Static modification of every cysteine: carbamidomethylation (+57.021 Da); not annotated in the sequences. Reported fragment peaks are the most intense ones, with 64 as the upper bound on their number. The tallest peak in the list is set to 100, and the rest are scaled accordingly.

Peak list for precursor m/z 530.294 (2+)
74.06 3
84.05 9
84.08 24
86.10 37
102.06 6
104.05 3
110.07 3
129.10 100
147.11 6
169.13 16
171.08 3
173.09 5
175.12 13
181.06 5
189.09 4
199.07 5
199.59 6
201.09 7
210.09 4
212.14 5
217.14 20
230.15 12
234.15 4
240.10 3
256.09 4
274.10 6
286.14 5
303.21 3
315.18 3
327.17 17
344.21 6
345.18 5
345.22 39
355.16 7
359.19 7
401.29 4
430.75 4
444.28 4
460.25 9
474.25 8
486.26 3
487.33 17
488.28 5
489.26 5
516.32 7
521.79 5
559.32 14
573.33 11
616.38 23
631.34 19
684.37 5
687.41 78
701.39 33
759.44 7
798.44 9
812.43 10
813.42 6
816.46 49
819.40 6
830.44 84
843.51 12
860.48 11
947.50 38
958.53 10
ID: TKEQIDGIR
Assignment confidence: 99%
PTMs: none
Elemental formula: C44H78N14O16
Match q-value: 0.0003
Observed mass: 1058.573 Da
Annotated peaks:
ion	m/z
y1	175.12
y3	345.22
y4	460.25
y5	573.33
y6	701.39
y7	830.44
y8	958.53
b2	230.15
b3	359.19
y6-NH3	684.37
y7-H2O	812.43
b2-H2O	212.14
a1	74.06
int IDG	286.14
Imm-E-H2O	84.05
Imm-K-NH3	84.08
Imm-L/I	86.10
Imm-E	102.06

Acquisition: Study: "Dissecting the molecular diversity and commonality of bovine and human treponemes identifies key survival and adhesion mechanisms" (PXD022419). Sample details: organism: Treponema phagedenis; material: cell pellet. Proteins were cut into peptides with trypsin. The instrument was Q Exactive.